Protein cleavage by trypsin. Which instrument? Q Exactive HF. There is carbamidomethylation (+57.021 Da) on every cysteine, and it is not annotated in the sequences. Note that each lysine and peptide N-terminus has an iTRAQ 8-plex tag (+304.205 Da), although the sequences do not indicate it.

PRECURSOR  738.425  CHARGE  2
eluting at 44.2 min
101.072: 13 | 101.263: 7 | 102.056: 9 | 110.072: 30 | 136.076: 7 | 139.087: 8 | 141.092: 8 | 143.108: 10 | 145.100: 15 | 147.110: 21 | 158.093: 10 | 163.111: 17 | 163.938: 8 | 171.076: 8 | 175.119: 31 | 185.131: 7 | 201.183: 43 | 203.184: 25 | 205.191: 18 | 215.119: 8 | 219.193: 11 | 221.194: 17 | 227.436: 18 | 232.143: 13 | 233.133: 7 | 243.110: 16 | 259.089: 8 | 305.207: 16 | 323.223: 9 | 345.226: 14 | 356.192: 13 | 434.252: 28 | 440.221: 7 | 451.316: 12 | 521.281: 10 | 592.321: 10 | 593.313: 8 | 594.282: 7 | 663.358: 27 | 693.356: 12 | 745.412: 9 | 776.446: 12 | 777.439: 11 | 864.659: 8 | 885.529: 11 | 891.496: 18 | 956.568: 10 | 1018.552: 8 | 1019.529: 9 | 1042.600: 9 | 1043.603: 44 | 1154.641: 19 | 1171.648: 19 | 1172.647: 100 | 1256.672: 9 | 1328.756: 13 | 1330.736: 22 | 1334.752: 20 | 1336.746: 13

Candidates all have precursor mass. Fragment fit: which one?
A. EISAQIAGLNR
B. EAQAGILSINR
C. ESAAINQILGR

The peptide is ESAAINQILGR (C). Count of matched b and y ions: 3 for A, 3 for B and 10 for C.

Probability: 0.99
Fragment matches:
- 101.072: immonium Q
- 102.056: immonium E
- 158.093: y_1-NH3
- 175.119: y_1
- 232.143: y_2
- 345.226: y_3
- 434.252: b_1
- 521.281: b_2
- 592.321: b_3
- 663.358: b_4
- 776.446: b_5
- 1018.552: b_7
- 1042.600: y_10